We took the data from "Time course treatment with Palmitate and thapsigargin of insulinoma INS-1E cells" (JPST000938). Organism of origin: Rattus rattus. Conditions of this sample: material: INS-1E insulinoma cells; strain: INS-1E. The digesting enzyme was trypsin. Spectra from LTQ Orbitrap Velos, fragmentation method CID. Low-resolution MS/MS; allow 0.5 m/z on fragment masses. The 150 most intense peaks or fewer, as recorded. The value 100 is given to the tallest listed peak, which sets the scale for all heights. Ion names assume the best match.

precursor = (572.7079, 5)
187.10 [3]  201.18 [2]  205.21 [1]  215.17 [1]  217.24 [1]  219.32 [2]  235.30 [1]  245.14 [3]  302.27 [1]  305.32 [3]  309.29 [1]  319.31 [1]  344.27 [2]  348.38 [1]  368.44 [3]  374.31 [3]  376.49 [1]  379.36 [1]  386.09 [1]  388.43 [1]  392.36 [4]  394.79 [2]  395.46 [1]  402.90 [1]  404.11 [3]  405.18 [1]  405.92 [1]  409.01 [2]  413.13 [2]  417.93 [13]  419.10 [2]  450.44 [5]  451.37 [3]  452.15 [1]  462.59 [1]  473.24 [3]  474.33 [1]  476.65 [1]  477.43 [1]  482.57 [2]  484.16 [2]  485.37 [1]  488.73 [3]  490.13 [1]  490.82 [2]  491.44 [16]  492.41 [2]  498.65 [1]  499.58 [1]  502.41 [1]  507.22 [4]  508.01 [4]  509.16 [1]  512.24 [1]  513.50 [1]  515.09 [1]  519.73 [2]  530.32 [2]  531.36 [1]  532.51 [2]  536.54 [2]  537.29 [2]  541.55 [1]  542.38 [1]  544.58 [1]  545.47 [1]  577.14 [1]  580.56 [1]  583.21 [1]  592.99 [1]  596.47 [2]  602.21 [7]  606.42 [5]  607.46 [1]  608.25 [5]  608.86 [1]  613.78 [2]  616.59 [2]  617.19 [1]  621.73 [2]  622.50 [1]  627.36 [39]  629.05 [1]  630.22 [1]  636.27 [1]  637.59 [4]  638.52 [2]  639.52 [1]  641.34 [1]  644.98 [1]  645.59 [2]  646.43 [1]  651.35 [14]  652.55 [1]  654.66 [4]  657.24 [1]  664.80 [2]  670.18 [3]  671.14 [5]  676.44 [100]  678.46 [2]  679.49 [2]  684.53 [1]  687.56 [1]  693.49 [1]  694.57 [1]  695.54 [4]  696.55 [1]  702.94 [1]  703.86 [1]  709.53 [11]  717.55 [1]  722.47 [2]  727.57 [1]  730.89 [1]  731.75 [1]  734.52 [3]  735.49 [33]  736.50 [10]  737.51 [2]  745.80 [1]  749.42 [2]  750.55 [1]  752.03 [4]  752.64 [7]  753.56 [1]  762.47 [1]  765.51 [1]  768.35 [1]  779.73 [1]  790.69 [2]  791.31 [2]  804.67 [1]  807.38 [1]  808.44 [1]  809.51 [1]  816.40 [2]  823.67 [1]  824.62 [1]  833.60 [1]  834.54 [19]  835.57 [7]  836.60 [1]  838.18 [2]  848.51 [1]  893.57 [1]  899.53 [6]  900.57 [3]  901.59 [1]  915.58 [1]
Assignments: 392.36 [b(1)], 417.93 [b(5)^2+], 491.44 [b(2)], 492.41 [b(2) iso1], 606.42 [b(3)], 607.46 [b(3) iso1], 637.59 [y(3)], 638.52 [y(3) iso1], 676.44 [y(12)^3+], 709.53 [y(13)^3+], 734.52 [y(4)-18], 735.49 [b(4)], 736.50 [b(4) iso1], 752.64 [y(4)], 753.56 [y(4) iso1], 834.54 [b(5)], 835.57 [b(5) iso1], 899.53 [y(5)], 900.57 [y(5) iso1]
Top hit: [iTRAQ8plex]-SVDEVFGDVM[Dioxidation]K[iTRAQ8plex]IFDK[iTRAQ8plex]EG, high, 90%
Elemental formula: C106[13C]21H203N28[15N]3O40S
Precursor mass error: -3.8 ppm
Explained intensity: 49%
Backbone bonds with an ion: 8 of 16
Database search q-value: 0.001
Order taken from the database: F6-I12, K15-G17